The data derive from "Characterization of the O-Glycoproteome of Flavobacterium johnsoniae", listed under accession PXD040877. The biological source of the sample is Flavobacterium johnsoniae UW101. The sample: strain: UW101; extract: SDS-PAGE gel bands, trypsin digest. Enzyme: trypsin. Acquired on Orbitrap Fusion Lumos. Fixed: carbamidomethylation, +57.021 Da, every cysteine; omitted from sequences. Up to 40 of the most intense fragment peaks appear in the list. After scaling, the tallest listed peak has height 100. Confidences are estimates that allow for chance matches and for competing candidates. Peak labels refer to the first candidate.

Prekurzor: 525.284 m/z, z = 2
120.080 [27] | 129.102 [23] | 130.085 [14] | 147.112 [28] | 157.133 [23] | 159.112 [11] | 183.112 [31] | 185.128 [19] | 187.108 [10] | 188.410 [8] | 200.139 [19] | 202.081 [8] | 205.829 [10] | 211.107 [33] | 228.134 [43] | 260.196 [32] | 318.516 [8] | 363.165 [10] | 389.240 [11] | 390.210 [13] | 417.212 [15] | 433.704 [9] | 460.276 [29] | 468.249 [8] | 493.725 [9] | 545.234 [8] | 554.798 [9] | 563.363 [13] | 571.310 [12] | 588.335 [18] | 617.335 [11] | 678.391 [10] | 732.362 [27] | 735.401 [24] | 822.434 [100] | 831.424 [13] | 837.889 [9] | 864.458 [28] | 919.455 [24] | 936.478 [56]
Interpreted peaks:
mz,ion
147.11,y1
260.20,y2
389.24,y3
460.28,y4
588.34,y5
735.40,y6
822.43,y7
936.48,y8
228.13,b2
129.10,y1-H2O
130.09,y1-NH3
571.31,y5-NH3
919.46,y8-NH3
211.11,b2-NH3
200.14,a2
202.08,internal-NS
363.17,internal-SFQ
120.08,imm. F
Candidate: LNSFQAELK
Confidence: secure
Modified residues: none
Formula: C47H76N12O15
Calculated mass: 1048.5553 Da
Backbone bonds with an ion: 8 of 8
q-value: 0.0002
Species: Flavobacterium johnsoniae